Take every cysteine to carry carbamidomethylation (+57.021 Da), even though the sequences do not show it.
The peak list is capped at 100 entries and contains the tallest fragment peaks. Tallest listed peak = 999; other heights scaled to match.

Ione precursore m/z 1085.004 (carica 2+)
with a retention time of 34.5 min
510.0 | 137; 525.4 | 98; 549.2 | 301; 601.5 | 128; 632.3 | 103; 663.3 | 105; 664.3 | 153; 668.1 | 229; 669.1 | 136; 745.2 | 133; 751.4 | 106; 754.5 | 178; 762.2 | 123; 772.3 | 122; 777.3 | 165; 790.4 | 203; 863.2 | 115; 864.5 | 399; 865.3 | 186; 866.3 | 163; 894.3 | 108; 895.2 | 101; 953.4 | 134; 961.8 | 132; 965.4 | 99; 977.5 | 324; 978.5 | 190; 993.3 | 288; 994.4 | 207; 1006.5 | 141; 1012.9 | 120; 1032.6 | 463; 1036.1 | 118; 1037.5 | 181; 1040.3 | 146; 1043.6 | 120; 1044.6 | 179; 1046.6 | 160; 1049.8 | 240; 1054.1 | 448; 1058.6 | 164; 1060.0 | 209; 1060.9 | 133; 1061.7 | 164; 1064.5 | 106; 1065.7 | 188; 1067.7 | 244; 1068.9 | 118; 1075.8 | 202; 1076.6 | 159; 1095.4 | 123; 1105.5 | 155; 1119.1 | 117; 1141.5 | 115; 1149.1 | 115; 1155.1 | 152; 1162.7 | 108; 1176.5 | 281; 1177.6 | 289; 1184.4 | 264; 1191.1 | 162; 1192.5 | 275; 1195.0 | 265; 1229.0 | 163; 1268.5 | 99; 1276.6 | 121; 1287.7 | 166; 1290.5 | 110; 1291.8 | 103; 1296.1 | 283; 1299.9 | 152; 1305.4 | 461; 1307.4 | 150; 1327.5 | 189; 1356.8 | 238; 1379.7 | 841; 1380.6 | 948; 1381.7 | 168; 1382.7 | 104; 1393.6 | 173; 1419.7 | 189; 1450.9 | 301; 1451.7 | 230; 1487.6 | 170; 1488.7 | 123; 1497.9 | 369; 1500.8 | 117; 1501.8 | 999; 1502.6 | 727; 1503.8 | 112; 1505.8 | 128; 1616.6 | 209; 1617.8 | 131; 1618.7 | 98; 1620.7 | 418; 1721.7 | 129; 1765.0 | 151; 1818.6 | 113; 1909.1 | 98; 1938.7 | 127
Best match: SACSFDPEVAQLSIN[+0.9840]TICR
Reliability: 99%
Not ruled out: none in contention
Share of listed intensity explained: 35%; Bond coverage: 11 of 18; Measured neutral mass: 2167.993 Da; Order taken from the database: S1-F5, P7-E8, I17-R19
Fragment assignments: y4 = 549.2, y5 = 664.3, b6 = 668.1, y13^2 = 751.4, y6 = 777.3, y7 = 864.5, y7 13C = 865.3, b8 = 894.3, y8 = 977.5, y8 13C = 978.5, b9 = 993.3, b9 13C = 994.4, y18-H2O^2 = 1032.6, y9 = 1105.5, y10 = 1176.5, b11 = 1192.5, b12 = 1305.4, b14-H2O = 1487.6, b14-H2O 13C = 1488.7, y13 = 1501.8, y13 13C = 1502.6, y14 = 1616.6, y14 13C = 1617.8, b15 = 1620.7, b16 = 1721.7

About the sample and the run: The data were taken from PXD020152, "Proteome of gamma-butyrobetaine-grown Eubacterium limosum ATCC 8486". In terms of species, the sample is from Eubacterium limosum. Sample conditions: strain: ATCC 8486; genome: CP019962.1; material: cells; treatment: gamma-butyrobetaine as growth substrate; dose: 50 mM; medium: defined anaerobic low salt medium. Enzymatic digestion was performed using trypsin. Instrument of acquisition: Orbitrap Fusion. The fragment scans are low resolution (about ±0.5 m/z).